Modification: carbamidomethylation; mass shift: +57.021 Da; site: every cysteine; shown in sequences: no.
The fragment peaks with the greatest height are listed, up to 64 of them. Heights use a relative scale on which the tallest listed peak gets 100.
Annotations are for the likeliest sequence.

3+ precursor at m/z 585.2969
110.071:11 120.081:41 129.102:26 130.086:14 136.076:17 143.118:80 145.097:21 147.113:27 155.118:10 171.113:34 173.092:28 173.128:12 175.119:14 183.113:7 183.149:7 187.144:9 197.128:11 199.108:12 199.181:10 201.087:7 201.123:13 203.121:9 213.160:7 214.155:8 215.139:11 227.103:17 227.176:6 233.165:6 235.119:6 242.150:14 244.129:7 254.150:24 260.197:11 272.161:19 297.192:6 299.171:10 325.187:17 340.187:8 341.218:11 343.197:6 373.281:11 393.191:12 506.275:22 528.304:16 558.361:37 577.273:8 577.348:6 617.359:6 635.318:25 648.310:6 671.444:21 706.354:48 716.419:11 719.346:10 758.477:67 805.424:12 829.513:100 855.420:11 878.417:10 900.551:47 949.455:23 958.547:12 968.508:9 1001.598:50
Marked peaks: 110.071 -> H immonium, 175.119 -> y1, 203.121 -> a2, 393.191 -> y3, 506.275 -> y4, 635.318 -> y5, 706.354 -> y6, 805.424 -> y7, 878.417 -> b8, 949.455 -> b9
Sequence: VMPHNIDAAVAEIMSR
Confidence in the match: 90%
Could also be: none
Precursor mass error: +2.1 ppm | Share of listed intensity explained: 16% | Bonds covered: 7 of 15 | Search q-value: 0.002 | Observed mass: 1752.869 Da | Specificity: one end was not made by the enzyme

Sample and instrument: Proteins were cut into peptides with trypsin. The instrument in this experiment was Orbitrap Exploris 480; ions were fragmented by HCD.